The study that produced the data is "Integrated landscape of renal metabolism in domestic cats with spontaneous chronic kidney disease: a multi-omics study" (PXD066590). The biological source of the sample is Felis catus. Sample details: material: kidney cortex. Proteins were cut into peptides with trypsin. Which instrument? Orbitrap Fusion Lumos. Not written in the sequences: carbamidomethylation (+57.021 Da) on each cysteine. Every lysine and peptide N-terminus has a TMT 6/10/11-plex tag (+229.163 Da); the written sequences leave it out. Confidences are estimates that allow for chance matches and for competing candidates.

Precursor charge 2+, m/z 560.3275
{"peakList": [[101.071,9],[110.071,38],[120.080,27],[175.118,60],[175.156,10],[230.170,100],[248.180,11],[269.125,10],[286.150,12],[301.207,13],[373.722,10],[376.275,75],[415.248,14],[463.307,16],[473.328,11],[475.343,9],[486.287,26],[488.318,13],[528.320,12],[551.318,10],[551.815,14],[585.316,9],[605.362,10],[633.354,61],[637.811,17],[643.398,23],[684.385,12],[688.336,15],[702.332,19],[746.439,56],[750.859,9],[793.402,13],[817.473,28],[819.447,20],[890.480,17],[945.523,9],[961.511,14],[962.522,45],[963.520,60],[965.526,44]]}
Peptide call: ANAFLAQR
Certainty: 0.99
Could also be: nothing close
Molecular formula: C47[13C]4H83N14[15N]O13
Protein match: UDP-glucose 6-dehydrogenase (UGDH, A0ABI7YGM7)
Organism: Felis catus
Specificity: one end was not made by the enzyme
Stretches of unproven order: none
Ions assigned:
230.17	whole tag
633.35	b4
175.12	y1
746.44	b5
817.47	b6
120.08	F immonium
486.29	b3
819.45	y7
415.25	b2
551.82	precursor-NH3^2
301.21	b1
286.15	y2-NH3
551.32	precursor-H2O^2
605.36	a4
101.07	Q immonium
945.52	b7